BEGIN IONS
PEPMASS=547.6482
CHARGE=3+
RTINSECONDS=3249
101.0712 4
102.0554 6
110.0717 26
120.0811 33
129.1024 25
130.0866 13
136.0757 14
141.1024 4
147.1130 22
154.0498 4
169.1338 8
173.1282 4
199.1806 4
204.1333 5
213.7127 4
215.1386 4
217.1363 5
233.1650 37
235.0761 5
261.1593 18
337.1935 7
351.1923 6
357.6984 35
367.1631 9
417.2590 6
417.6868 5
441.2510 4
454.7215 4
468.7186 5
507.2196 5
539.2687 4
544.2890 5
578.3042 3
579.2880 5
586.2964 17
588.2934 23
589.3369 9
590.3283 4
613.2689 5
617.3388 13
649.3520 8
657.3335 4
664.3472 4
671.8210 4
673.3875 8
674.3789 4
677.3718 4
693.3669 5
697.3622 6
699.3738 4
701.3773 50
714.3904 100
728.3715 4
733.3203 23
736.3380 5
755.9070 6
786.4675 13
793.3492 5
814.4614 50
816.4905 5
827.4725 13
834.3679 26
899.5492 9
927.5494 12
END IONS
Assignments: E immonium at 102.0554, y1-H2O at 129.1024, y1-NH3 at 130.0866, y1 at 147.1130, b7++ at 351.1923, y6++ at 357.6984, y3 at 417.2590, b6 at 588.2934, y5 at 617.3388, y6-NH3 at 697.3622, b7 at 701.3773, y6 at 714.3904, a8 at 786.4675, b8 at 814.4614, y7 at 827.4725, a9 at 899.5492, b9 at 927.5494
Potential peptides:
#1 RAGVTCIILPAENRK: 0.99
Modifications: none
Calculated mass: 1639.9192 Da
Error: +2.2 ppm
Share of listed intensity explained: 51%
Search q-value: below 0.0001
Protein: Lon protease homolog, mitochondrial (Lonp1, Q8CGK3)
Residues: 893-907
Organism: Mus musculus
Precursor neutral mass: 1639.923 Da
Order not fixed by the main ion series: R1-C6, A11-E12, N13-R14

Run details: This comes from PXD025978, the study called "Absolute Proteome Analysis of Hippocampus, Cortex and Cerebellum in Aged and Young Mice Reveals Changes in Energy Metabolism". Sampled organism(s): Mus musculus. Experimental condition: strain: C57BL/10J; extract: SDS lysate, MED FASP LysC and trypsin digest. The protein sample was treated with trypsin for digestion. Instrument: Q Exactive HF (fragmentation by HCD).